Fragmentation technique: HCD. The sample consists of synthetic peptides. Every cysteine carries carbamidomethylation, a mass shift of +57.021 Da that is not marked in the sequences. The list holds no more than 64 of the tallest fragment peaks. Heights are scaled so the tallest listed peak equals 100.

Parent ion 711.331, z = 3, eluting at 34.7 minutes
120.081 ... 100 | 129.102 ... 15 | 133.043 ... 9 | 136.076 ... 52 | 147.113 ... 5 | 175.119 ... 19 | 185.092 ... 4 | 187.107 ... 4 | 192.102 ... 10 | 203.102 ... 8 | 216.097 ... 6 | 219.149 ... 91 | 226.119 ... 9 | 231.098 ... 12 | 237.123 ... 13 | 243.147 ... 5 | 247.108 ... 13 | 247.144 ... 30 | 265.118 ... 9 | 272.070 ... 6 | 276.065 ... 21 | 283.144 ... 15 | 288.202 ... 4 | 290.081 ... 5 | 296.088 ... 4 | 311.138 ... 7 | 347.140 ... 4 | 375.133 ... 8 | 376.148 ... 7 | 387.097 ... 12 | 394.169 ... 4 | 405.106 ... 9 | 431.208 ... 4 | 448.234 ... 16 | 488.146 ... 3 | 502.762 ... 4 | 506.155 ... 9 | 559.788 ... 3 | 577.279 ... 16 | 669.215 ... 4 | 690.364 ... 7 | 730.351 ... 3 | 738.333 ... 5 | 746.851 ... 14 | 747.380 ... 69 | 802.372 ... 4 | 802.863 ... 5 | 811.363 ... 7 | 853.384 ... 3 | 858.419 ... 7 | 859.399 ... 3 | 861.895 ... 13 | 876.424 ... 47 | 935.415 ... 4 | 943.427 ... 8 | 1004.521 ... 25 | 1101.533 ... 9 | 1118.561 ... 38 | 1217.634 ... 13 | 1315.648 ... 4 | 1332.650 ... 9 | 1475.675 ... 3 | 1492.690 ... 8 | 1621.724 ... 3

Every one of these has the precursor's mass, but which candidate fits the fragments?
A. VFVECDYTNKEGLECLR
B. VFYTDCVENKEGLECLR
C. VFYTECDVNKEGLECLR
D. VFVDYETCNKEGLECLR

Option C. How many b and y ions match? 13 for A, 16 for B, 20 for C and 13 for D.

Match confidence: confident, 99%
Matched peaks: immonium F 120.081 | immonium C(cam) 133.043 | immonium Y 136.076 | y1 175.119 | TE-CO internal 203.102 | a2 219.149 | TE internal 231.098 | YT-CO internal 237.123 | NK internal 243.147 | YT-H2O internal 247.108 | b2 247.144 | YT internal 265.118 | EC-H2O internal 272.070 | CD internal 276.065 | FY-CO internal 283.144 | y2 288.202 | EC internal 290.081 | FY internal 311.138 | CDV internal 375.133 | ECD-H2O internal 387.097 | ECD internal 405.106 | y3-NH3 431.208 | y3 448.234 | y8^2 502.762 | TECD internal 506.155 | y9^2 559.788 | y4 577.279 | y5 690.364 | y6-NH3 730.351 | y12-NH3^2 738.333 | y12^2 746.851 | y6 747.380 | y13-H2O^2 802.372 | y13-NH3^2 802.863 | y13^2 811.363 | y14-NH3^2 853.384 | y7-H2O 858.419 | y7-NH3 859.399 | y14^2 861.895 | y7 876.424 | y15^2 943.427 | y8 1004.521 | y9-NH3 1101.533 | y9 1118.561 | y10 1217.634 | y11-NH3 1315.648 | y11 1332.650 | y12-NH3 1475.675 | y12 1492.690 | y13 1621.724